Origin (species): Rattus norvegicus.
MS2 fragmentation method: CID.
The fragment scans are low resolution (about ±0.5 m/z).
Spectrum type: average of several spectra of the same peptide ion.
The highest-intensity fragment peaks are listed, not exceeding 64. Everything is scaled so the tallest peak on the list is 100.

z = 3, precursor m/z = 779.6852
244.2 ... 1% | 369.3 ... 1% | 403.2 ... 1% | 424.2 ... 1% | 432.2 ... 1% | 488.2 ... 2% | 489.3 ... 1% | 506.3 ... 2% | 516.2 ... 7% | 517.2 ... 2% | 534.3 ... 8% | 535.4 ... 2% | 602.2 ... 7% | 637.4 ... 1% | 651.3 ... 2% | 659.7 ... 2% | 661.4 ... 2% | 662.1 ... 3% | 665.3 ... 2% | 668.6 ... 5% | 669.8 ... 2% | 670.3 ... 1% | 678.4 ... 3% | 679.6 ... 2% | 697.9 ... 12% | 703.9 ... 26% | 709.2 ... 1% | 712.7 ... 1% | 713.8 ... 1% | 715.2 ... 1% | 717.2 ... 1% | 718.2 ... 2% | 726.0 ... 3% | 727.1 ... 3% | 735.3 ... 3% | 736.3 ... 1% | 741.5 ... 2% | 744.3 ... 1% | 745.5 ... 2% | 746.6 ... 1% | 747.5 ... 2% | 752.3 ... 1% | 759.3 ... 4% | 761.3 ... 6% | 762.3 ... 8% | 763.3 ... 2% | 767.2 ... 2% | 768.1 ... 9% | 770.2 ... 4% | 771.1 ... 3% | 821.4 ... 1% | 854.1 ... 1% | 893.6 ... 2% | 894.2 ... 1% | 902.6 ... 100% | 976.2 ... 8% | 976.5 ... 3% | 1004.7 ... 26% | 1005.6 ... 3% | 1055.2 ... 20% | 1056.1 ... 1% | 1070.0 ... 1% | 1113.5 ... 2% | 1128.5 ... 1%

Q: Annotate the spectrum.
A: [(678.4, "y(6)"), (668.6, "y(11)++"), (726.0, "y(12)++"), (761.3, "y(13)++"), (902.6, "y(16)++"), (602.2, "y(16)+++"), (976.2, "y(17)++"), (651.3, "y(17)+++"), (1004.7, "y(18)++"), (1055.2, "y(19)++"), (703.9, "y(19)+++"), (534.3, "b(5)"), (759.3, "b(7)"), (661.4, "y(6)-NH3"), (893.6, "y(16)-H2O++"), (697.9, "y(19)-H2O+++"), (516.2, "b(5)-H2O"), (517.2, "b(5)-H2O M+1"), (535.4, "b(5) M+1")]

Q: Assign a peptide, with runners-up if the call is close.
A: DLTGFPQGADQREEDTNGC[+57.0215]VK
Estimated probability: 99%

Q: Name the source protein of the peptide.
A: Alpha-2-macroglobulin (A2m, P06238), residues 629 to 649.

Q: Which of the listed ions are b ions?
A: b5 and b7.

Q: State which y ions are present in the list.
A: y6, y11, y12, y13, y16, y17, y18 and y19.